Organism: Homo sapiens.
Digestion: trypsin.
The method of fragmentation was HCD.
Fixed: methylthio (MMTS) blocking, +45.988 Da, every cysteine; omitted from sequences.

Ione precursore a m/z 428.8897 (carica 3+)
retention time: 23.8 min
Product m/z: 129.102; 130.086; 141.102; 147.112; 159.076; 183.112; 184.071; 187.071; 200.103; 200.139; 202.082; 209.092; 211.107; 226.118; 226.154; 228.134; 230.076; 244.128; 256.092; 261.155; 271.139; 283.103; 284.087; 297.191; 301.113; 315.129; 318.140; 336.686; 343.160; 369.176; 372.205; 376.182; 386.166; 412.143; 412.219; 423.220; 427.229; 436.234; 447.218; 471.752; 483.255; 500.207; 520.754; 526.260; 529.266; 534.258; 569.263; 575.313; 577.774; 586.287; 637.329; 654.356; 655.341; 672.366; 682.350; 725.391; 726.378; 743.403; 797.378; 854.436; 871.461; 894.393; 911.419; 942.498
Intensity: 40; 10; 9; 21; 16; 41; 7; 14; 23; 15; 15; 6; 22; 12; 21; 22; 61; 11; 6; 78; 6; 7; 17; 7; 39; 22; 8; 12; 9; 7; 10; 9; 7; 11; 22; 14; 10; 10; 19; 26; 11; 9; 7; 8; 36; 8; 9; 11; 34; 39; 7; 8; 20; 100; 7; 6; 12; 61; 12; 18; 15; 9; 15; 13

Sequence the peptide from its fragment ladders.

With a charge of 3+, the precursor at m/z 428.8897 amounts to 1283.647 Da as a neutral molecule.

y ladder from the C-terminus, baseline water + proton = 19.018:
y1 147.112: +128.094 = K
y2 261.155: +114.043 = N
y3 376.182: +115.027 = D
y4 447.218: +71.036 = A
y5 575.313: +128.095 = K
y6 672.366: +97.053 = P
y7 743.403: +71.037 = A
y8 871.461: +128.058 = Q
y9 942.498: +71.037 = A
Intact peptide (MH+) less the final y ion: 342.16 = an unassigned stretch

We read the b series from the N-terminus, starting from a proton (1.007):
b2 228.134: +227.127 = a gap that fits A + R, or L/I + N, or Q + V (order open)
b3 343.160: +115.026 = D

These singly charged ions give only part of the sequence: {227.127}DAQAPKADNK.

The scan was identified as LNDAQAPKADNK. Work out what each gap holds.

LN accounts for the 227.127 gap (calc. 227.127).
Calculated mass 1283.647 Da; observed 1283.647 Da.

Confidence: confident, 99%
Assignments: y1-H2O at 129.102 | y1-NH3 at 130.086 | y1 at 147.112 | internal DA-CO at 159.076 | internal DA at 187.071 | internal AQ at 200.103 | a2 at 200.139 | internal ND-CO at 202.082 | b2-NH3 at 211.107 | internal PK at 226.154 | b2 at 228.134 | internal ND at 230.076 | y2-NH3 at 244.128 | y2 at 261.155 | internal AQA at 271.139 | internal APK at 297.191 | internal NDA at 301.113 | internal DAQ at 315.129 | y6(2+) at 336.686 | b3 at 343.160 | y7(2+) at 372.205 | y3 at 376.182 | internal DAQA at 386.166 | internal PKAD at 412.219 | y8-H2O(2+) at 427.229 | y8(2+) at 436.234 | y4 at 447.218 | y9(2+) at 471.752 | y10-NH3(2+) at 520.754 | internal PKADN at 526.260 | y10(2+) at 529.266 | y5 at 575.313 | y11-NH3(2+) at 577.774 | y11(2+) at 586.287 | y6-H2O at 654.356 | y6-NH3 at 655.341 | y6 at 672.366 | y7-H2O at 725.391 | y7-NH3 at 726.378 | y7 at 743.403 | y8-NH3 at 854.436 | y8 at 871.461 | y9 at 942.498